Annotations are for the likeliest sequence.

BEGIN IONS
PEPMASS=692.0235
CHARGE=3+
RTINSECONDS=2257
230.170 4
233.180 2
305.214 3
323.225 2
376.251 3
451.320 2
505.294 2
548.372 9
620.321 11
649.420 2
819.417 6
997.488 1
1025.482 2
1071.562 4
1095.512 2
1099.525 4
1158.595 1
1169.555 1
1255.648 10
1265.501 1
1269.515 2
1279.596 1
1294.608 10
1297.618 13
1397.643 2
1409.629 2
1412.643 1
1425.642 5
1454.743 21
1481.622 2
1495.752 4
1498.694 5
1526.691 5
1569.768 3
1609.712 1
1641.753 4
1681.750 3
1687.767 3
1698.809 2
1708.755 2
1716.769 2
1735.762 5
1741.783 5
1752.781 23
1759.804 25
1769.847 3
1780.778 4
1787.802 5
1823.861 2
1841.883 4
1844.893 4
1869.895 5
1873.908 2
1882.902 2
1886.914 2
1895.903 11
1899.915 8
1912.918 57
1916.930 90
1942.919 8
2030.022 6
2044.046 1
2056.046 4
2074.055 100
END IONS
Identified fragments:
ion	m/z
y1	451.320
y2	548.372
y3	649.420
y7	1071.562
y8	1158.595
y9	1255.648
y12	1454.743
y13	1569.768
y14	1698.809
b1	376.251
b2	505.294
b3	620.321
b6	819.417
b12	1425.642
b13	1526.691
a12	1397.643
a13	1498.694
parent	2074.055
tag ion	305.214
ID: [+304.2071]-AEDGAAPSPSSETPK[+304.2071], carrying a sodium ion in place of a proton (+21.982 Da) at an undetermined site
Confidence: probable, 90%
Runners-up: none
Observed mass: 2073.049 Da

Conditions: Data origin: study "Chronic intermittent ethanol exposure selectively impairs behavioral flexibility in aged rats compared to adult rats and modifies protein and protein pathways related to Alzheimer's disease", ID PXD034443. The biological source of the sample is Rattus norvegicus. The protease used was trypsin. Run on Q Exactive HF.